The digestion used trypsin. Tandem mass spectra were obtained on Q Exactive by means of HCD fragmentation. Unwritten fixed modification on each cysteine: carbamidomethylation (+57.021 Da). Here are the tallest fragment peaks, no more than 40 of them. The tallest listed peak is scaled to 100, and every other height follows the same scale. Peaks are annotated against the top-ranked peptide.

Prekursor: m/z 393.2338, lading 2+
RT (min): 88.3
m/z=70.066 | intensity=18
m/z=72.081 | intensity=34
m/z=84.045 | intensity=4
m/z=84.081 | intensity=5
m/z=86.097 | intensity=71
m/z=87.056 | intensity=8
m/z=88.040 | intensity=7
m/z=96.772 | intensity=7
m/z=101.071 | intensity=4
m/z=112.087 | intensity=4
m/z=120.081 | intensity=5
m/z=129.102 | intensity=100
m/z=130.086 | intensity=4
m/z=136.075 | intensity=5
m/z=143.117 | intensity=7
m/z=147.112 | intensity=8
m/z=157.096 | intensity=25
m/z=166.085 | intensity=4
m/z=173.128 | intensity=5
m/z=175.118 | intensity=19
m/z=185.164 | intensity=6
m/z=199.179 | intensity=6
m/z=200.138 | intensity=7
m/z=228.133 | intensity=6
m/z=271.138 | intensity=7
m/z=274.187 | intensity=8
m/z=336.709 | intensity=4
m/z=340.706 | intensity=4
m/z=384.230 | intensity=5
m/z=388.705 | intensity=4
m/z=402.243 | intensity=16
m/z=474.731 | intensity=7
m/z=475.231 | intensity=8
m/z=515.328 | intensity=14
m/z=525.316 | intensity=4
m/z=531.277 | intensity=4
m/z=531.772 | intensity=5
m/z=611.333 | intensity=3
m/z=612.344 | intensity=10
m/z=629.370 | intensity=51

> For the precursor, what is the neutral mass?
784.453 Da, calculated as (m/z − 1.00728) × 2.

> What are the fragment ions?
mz,ion
175.12,y1
274.19,y2
402.24,y3
515.33,y4
629.37,y5
157.10,b2
271.14,b3
612.34,y5-NH3
129.10,a2
200.14,NL-CO internal
228.13,NL internal
72.08,V immonium
84.05,Q-NH3 immonium
86.10,L/I immonium
87.06,N immonium
101.07,Q immonium
112.09,R-NH3 immonium

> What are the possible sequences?
GVNLQVR
Certainty: 0.99

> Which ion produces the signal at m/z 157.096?
The ion b2 accounts for m/z 157.096: the first 2 residues (GV), charge 1+.

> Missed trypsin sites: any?
No missed sites.

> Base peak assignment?
The signal at m/z 129.102 corresponds to a2, namely the first 2 residues (GV), charge 1+, minus CO.

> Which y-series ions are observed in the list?
y1, y2, y3, y4 and y5.